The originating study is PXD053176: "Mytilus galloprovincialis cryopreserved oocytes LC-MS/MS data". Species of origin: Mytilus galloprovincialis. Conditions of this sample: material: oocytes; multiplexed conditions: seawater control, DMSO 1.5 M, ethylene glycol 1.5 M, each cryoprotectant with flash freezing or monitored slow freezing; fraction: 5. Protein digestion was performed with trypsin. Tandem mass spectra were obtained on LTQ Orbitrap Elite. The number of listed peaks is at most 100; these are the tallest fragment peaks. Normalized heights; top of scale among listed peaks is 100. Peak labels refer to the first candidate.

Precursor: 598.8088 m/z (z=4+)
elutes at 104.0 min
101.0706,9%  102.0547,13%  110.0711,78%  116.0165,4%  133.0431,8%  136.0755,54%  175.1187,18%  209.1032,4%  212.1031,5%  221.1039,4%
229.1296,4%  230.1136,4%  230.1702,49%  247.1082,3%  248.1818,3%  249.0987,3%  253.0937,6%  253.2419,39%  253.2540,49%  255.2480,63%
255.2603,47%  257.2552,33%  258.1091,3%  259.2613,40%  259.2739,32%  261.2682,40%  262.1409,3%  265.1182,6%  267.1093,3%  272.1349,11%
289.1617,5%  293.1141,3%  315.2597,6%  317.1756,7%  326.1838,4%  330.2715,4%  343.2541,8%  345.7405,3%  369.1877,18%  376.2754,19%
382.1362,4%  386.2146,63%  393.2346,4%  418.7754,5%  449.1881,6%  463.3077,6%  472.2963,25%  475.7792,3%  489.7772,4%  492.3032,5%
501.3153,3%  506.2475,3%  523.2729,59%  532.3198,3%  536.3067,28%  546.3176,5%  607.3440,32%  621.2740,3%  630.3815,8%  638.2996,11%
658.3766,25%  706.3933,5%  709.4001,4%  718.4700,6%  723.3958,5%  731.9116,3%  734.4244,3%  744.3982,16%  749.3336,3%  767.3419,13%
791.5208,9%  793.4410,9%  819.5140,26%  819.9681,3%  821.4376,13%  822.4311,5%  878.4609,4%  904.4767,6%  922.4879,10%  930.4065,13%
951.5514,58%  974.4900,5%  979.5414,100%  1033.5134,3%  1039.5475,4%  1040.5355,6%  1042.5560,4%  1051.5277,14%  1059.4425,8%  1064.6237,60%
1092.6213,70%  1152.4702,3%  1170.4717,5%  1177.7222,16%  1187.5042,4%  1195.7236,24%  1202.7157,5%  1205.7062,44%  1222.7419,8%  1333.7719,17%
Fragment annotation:
- imm Q, 101.0706
- imm E, 102.0547
- imm H, 110.0711
- imm C(cam), 133.0431
- imm Y, 136.0755
- y1, 175.1187
- int(PN), 212.1031
- int(QE-28), 230.1136
- whole tag, 230.1702
- int(DH), 253.0937
- int(QE), 258.1091
- y4^2, 262.1409
- int(EY-28), 265.1182
- y2-17, 272.1349
- y2, 289.1617
- int(EY), 293.1141
- y3-17, 369.1877
- int(EDH), 382.1362
- y3, 386.2146
- y4-17, 506.2475
- y4, 523.2729
- y5-17, 621.2740
- y5, 638.2996
- b2, 718.4700
- b8-17^2, 723.3958
- b8^2, 731.9116
- y6-18, 749.3336
- y6, 767.3419
- a3, 791.5208
- b3, 819.5140
- y7, 930.4065
- a4, 951.5514
- b4, 979.5414
- y8, 1059.4425
- b5, 1092.6213
- y9-17, 1170.4717
- a6, 1177.7222
- y9, 1187.5042
- b6, 1205.7062
- b7, 1333.7719
Peptide: (+229.16)-K(+229.16)MTC(+57.02)LLQEYEDHPNR
Chance of being right: 99%
PTMs: a TMT 6/10/11-plex tag on the N-terminus, a TMT 6/10/11-plex tag on K1 and carbamidomethylation on C4
Precursor error: -0.8 ppm
Intensity explained: 51%
Bonds covered: 13 of 14
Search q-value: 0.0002
Precursor neutral mass: 2391.206 Da
Residues the ladder does not order: K1-M2
Another precursor seems to contribute: (+229.16)-IEWYTEHAC(+57.02)K(+229.16) (3+), giving y1 376.2754, b2 472.2963, y2 536.3067, y3 607.3440, b3 658.3766, y4 744.3982, b4 821.4376, b5 922.4879, y6 974.4900, b6 1051.5277